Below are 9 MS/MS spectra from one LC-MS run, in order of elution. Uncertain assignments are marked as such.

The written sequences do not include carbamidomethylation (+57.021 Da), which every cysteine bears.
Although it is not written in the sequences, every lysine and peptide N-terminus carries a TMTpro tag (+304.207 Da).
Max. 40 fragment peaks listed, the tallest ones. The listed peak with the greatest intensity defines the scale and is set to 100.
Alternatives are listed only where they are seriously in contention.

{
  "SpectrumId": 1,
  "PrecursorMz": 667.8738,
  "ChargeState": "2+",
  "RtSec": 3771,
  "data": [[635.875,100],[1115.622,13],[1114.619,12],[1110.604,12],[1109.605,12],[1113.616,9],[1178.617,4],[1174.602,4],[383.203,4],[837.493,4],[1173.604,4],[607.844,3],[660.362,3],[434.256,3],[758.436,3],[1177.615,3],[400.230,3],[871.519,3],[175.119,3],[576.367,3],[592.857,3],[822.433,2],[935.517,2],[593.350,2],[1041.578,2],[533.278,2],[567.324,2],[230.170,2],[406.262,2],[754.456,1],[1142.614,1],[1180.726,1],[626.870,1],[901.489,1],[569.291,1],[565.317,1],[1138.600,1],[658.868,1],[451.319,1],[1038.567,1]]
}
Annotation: y1 at 175.119 | y4-NH3 at 383.203 | y4 at 400.230 | a1 at 406.262 | b1 at 434.256 | precursor-CH4SO++ at 635.875 | precursor-H2O++ at 658.868 | y7 at 754.456 | b4-CH4SO at 758.436 | b4 at 822.433 | y8-CH4SO at 837.493 | b5-CH4SO at 871.519 | y8 at 901.489 | b5 at 935.517 | b8-H2O at 1142.614
Best match: EM(+15.99)IQLPGAR
Assignment confidence: 80%
Other possibilities: something unlisted, 20%

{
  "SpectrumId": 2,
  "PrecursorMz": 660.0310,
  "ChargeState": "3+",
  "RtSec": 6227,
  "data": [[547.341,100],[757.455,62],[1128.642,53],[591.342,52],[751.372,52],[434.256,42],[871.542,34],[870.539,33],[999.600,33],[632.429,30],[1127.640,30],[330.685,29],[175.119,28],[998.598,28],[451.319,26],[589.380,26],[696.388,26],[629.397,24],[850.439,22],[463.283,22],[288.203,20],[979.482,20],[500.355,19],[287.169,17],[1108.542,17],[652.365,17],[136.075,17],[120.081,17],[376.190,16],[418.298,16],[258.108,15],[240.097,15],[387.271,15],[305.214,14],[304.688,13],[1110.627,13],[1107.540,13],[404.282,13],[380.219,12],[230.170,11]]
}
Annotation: y1 at 175.119 | EQ-H2O internal at 240.097 | EQ internal at 258.108 | y2 at 288.203 | cleaved tag at 305.214 | y3 at 387.271 | b2 at 463.283 | y4 at 500.355 | b3 at 591.342 | y5 at 629.397 | b4 at 751.372 | y6 at 757.455 | b5 at 850.439 | y7 at 870.539 | y7 M+1 at 871.542 | b6 at 979.482 | y8 at 998.598 | y8 M+1 at 999.600 | b7 at 1107.540 | b7 M+1 at 1108.542 | y9 at 1127.640 | y9 M+1 at 1128.642
Best match: GTQCVEQIQELVLR via the M+1 peak
Assignment confidence: 99%

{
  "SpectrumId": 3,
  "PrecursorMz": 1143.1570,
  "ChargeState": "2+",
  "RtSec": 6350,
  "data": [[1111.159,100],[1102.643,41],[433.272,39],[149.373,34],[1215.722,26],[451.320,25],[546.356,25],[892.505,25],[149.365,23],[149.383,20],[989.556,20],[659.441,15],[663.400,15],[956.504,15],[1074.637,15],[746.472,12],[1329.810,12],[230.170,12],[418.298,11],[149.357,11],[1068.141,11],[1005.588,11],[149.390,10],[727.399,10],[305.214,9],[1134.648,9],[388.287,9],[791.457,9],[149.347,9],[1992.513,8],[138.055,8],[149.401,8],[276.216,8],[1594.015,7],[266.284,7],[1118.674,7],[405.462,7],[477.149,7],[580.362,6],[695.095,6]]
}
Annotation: cleaved tag at 305.214 | b1 at 433.272 | y1 at 451.320 | b2 at 546.356 | y2 at 580.362 | b3 at 659.441 | y3-CH4SO at 663.400 | y3 at 727.399 | b4 at 746.472 | y4-CH4SO at 791.457 | y5-CH4SO at 892.505 | y5 at 956.504 | b6 at 989.556 | y6-CH4SO at 1005.588 | b7 at 1102.643 | y7-CH4SO at 1118.674 | b8 at 1215.722
Best match: QLLSNELLLTQM(+15.99)EK via the M+1 peak
Assignment confidence: 99%

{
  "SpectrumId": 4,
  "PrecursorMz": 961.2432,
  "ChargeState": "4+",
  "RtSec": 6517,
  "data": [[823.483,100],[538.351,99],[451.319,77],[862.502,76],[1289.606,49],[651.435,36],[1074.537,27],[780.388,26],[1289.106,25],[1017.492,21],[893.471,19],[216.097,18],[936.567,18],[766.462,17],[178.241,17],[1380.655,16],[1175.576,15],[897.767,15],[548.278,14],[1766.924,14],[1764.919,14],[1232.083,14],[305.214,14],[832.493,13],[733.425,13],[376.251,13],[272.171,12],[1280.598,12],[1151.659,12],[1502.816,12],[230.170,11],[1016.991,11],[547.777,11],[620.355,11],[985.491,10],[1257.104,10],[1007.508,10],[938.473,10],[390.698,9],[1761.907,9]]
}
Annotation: SQ internal at 216.097 | cleaved tag at 305.214 | b1 at 376.251 | y1 at 451.319 | y2 at 538.351 | y3 at 651.435 | y4 at 766.462 | b4 at 780.388 | y5 at 823.483 | b5 at 893.471 | y6 at 936.567 | b6 at 1007.508 | b15++ at 1016.991 | b15++ M+1 at 1017.492 | y8 at 1151.659
Best match: AM(+15.99)EQINSCTALQHLDLSDNNISQIGDLSK via the M+2 peak
Assignment confidence: 85%
Other possibilities: something unlisted, 15%

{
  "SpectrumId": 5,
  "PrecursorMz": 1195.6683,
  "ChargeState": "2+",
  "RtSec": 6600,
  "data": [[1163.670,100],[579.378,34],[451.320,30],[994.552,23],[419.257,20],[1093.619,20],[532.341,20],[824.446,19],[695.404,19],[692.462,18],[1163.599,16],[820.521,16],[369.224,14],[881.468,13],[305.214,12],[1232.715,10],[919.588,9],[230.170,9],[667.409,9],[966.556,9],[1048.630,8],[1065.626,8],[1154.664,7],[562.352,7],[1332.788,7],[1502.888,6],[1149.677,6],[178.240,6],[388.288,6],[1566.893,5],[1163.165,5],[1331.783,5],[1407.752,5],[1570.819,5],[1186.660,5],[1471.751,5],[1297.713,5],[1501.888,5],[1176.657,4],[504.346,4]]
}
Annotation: cleaved tag at 305.214 | b1 at 419.257 | y1 at 451.320 | a2 at 504.346 | b2 at 532.341 | y2-NH3 at 562.352 | y2 at 579.378 | a3 at 667.409 | y3 at 692.462 | b3 at 695.404 | y4 at 820.521 | b4 at 824.446 | b5 at 881.468 | y5 at 919.588 | a6 at 966.556 | b6 at 994.552 | y6 at 1048.630 | a7 at 1065.626 | b7 at 1093.619 | y7 at 1149.677 | precursor-CH4SO++ at 1163.165 | precursor-CH4SO++ M+1 at 1163.670 | b8-CH4SO at 1176.657 | precursor-NH3++ at 1186.660 | y8-CH4SO at 1232.715 | y9-CH4SO at 1331.783 | y9-CH4SO M+1 at 1332.788 | y11-CH4SO at 1501.888 | y11-CH4SO M+1 at 1502.888
Best match: NLYEGLVM(+15.99)TEVQIQK via the M+1 peak
Assignment confidence: 99%

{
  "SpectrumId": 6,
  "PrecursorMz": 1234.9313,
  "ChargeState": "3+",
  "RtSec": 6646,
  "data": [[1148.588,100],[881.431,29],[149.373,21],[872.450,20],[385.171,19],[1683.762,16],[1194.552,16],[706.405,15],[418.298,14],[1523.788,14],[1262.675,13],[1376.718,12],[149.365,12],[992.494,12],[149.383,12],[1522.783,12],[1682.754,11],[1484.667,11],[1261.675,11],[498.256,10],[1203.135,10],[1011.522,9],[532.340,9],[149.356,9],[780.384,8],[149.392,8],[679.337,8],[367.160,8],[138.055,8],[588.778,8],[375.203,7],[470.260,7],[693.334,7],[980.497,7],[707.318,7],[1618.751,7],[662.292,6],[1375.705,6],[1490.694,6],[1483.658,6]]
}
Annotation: IFN internal at 375.203 | PGTE internal at 385.171 | b1 at 418.298 | PAVTT internal at 470.260 | PGTEI internal at 498.256 | b2 at 532.340 | y7 at 679.337 | b4 at 706.405 | y8 at 780.384 | y9 at 881.431 | y10 at 980.497 | b8 at 992.494 | y12 at 1148.588 | b10 at 1194.552 | y13 at 1261.675 | y13 M+1 at 1262.675 | y14 at 1375.705 | y14 M+1 at 1376.718 | b13 at 1483.658 | b13 M+1 at 1484.667 | b14-CH4SO at 1490.694 | y15 at 1522.783 | y15 M+1 at 1523.788 | b15-CH4SO at 1618.751 | b15 at 1682.754 | b15 M+1 at 1683.762
Best match: LNSSGGGDSDM(+15.99)AAAQPGTEIFNLPAVTTSGSVSSR via the M+1 peak
Assignment confidence: 75%
Other possibilities: LNSSGGGDSDM(+15.99)AAAQ(+0.98)PGTEIFNLPAVTTSGSVSSR, 10%; LNSSGGGDSDM(+15.99)AAAQPGTEIFN(+0.98)LPAVTTSGSVSSR, 5%
The extra dalton could be deamidation or an isotope peak.

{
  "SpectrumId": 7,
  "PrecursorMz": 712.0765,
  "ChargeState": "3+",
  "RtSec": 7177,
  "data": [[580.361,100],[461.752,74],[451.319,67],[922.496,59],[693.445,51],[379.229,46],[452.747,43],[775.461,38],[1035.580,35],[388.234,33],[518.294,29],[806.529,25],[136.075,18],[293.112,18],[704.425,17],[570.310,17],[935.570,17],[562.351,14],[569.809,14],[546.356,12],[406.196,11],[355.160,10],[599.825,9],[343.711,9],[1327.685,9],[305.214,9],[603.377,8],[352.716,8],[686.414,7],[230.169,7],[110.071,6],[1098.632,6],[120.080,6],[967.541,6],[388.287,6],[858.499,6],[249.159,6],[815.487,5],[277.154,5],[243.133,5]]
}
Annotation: immonium Y at 136.075 | EL internal at 243.133 | LY-CO internal at 249.159 | LY internal at 277.154 | YE internal at 293.112 | cleaved tag at 305.214 | LYE internal at 406.196 | y1 at 451.319 | b3 at 546.356 | y2-H2O at 562.351 | y2 at 580.361 | b4 at 603.377 | b5-H2O at 686.414 | y3 at 693.445 | b5 at 704.425 | b6 at 775.461 | y4 at 806.529 | b7-CH4SO at 858.499 | b7 at 922.496 | y5 at 935.570 | b8 at 1035.580 | y6 at 1098.632 | b10 at 1327.685
Best match: AGLGTAM(+15.99)LYELIEK via the M+1 peak
Assignment confidence: 99%

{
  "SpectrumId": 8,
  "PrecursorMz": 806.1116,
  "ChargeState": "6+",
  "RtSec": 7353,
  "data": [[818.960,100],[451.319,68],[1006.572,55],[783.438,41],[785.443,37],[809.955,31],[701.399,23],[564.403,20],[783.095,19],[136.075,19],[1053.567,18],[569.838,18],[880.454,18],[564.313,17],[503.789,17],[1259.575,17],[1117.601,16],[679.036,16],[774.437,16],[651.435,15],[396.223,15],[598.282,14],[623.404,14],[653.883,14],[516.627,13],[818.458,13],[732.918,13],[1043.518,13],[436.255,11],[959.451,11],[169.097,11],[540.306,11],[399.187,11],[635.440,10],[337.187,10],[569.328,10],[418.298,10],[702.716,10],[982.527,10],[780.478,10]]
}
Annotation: PA internal at 169.097 | PAPA internal at 337.187 | PAVQ internal at 396.223 | APTE internal at 399.187 | PAPAV internal at 436.255 | y1 at 451.319 | y6++ at 503.789 | PAPAVQ internal at 564.313 | y2 at 564.403 | b5++ at 569.838 | PTEAAQ internal at 598.282 | y3 at 651.435 | b7++ at 653.883 | y10++ at 701.399 | b9++ at 732.918 | b10-H2O++ at 774.437 | y4 at 780.478 | b10++ at 783.438 | y12++ at 785.443 | b11-H2O++ at 809.955 | b11++ at 818.960 | b14++ at 982.527 | y6 at 1006.572 | b16++ at 1053.567 | b17++ at 1117.601
Best match: QKGDTPASATAPTEAAQIISAAGDTLSVPAPAVQPEESLK via the M+1 peak
Assignment confidence: 90%

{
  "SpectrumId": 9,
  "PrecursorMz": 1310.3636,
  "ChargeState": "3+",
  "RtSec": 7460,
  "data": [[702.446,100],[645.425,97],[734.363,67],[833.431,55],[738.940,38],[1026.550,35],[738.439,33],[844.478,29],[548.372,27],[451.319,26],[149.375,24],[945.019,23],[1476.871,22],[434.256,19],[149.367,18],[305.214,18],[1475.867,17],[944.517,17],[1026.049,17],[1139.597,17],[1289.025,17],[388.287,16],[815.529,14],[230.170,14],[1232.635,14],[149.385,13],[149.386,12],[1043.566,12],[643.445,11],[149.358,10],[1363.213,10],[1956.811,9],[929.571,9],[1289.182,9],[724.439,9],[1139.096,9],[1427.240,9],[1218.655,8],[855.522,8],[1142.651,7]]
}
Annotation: cleaved tag at 305.214 | b1 at 434.256 | y1 at 451.319 | y2 at 548.372 | PLK internal at 643.445 | y3 at 645.425 | y4 at 702.446 | b4 at 734.363 | b8++ at 738.439 | b8++ M+1 at 738.940 | y5 at 815.529 | b5 at 833.431 | b10++ at 844.478 | PLKPD internal at 855.522 | y6 at 929.571 | b12++ at 944.517 | b12++ M+1 at 945.019 | b13++ at 1026.049 | b7-NH3 at 1026.550 | b7 at 1043.566 | b15++ at 1139.096 | b15++ M+1 at 1139.597 | b8 at 1475.867 | b8 M+1 at 1476.871
Best match: EGQDVPLKPDAEYPEWLFEM(+15.99)NLGPPK via the M+1 peak
Assignment confidence: 70%
Other possibilities: EGQDVPLKPDAEYPEW(+15.99)LFEMNLGPPK via the M+1 peak, 25%
The site of the modification is ambiguous.

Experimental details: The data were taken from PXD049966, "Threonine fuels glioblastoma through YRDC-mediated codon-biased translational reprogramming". Organism: Homo sapiens. Sample conditions: strain: GSC456; material: glioblastoma stem cells; health: glioblastoma; fraction: 04. Proteins were proteolysed with trypsin. Fragmentation by HCD; spectra measured on Orbitrap Fusion Lumos.